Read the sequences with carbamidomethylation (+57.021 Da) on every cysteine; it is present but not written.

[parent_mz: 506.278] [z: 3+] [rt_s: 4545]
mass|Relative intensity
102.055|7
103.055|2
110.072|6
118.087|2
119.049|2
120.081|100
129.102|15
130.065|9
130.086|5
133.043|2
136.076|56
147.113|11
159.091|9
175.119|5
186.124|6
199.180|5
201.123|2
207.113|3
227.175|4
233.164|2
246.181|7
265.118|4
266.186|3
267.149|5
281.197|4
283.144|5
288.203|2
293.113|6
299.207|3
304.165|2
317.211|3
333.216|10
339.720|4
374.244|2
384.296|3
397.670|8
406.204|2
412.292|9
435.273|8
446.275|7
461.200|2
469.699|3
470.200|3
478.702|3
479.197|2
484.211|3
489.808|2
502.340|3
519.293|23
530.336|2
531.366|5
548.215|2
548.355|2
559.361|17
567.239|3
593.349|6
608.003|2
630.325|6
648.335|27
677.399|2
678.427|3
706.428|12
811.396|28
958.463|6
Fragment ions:
mz,ion
147.11,y1
246.18,y2
333.22,y3
519.29,y4
648.34,y5
811.40,y6
406.20,y6^2
958.46,y7
186.12,b2
299.21,b3
412.29,b4
559.36,b5
706.43,b6
129.10,y1-H2O
130.09,y1-NH3
630.33,y5-H2O
281.20,b3-H2O
384.30,a4
531.37,a5
199.18,internal LI-CO
227.18,internal LI
265.12,internal YE-CO
293.11,internal YE
374.24,internal LIF
502.34,internal KLIF
102.06,imm. E
120.08,imm. F
136.08,imm. Y
159.09,imm. W
Suggested sequence: GKLIFFYEWSVK 0.99
PTMs: none; Molecular formula: C77H109N15O17; Matched intensity: 76%; Species: Homo sapiens; Precursor neutral mass: 1515.812 Da; Order not shown by the fragments: G1-K2

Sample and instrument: The sample comes from Homo sapiens. Sample conditions: extract: K-GG peptide immunoprecipitation; dose: 15 mg protein input. Digested with trypsin. For these spectra the fragmentation method was HCD.